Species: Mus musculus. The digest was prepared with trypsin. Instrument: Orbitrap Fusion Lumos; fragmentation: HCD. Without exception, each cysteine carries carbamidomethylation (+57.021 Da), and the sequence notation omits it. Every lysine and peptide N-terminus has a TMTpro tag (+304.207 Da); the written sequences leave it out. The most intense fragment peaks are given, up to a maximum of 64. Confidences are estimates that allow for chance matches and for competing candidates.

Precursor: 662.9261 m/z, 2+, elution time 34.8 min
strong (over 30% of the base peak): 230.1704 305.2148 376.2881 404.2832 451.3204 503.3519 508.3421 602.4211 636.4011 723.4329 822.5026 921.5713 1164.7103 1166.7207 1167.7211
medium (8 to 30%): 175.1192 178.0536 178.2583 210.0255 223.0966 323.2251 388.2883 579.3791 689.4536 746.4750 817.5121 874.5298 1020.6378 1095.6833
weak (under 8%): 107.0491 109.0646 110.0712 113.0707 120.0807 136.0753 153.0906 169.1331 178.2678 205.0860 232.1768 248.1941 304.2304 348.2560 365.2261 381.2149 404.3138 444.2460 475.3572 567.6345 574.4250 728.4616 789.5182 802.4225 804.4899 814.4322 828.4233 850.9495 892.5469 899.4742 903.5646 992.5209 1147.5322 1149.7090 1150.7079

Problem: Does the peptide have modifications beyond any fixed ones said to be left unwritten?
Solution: No modifications to list.

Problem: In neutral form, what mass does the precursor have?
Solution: 1323.838 Da, calculated as (m/z − 1.00728) × 2.

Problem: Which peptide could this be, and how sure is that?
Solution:
  VVVSGAGK 0.99

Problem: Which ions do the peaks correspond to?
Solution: tag ion 305.2148; a1 376.2881; b1 404.2832; y1 451.3204; a2 475.3572; b2 503.3519; y2 508.3421; a3 574.4250; y3 579.3791; b3 602.4211; y4 636.4011; b4 689.4536; y5 723.4329; b5-H2O 728.4616; b5 746.4750; a6 789.5182; y6-H2O 804.4899; b6 817.5121; y6 822.5026; b7 874.5298; y7-H2O 903.5646; y7 921.5713